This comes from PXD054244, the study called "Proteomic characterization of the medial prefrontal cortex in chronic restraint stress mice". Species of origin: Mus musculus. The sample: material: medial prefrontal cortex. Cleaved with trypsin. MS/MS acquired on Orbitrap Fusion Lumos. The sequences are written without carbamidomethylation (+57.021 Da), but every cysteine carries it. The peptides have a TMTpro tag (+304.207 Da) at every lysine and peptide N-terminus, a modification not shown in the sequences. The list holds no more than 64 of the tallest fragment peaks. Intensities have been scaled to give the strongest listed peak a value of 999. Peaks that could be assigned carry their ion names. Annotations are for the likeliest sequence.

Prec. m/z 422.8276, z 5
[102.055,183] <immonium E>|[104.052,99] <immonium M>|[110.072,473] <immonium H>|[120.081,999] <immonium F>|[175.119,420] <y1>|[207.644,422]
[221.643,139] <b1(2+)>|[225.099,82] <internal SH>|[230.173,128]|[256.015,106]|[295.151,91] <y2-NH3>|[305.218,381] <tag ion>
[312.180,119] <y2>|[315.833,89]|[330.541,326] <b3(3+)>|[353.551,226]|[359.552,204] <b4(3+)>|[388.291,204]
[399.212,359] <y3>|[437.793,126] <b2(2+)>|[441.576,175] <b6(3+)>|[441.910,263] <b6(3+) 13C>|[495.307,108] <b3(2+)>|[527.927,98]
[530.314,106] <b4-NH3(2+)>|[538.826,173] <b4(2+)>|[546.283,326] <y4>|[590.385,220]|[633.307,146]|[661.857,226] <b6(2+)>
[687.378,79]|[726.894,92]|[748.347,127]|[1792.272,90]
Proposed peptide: HKDSMDELFSHR
Assignment confidence: 99%
Next best: none
Molecular formula: C79[13C]14H146N22[15N]4O27S
Calculated mass: 2109.0923 Da
Mass error: +4.4 ppm
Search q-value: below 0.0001
Stretches of unproven order: M5-D6, E7-L8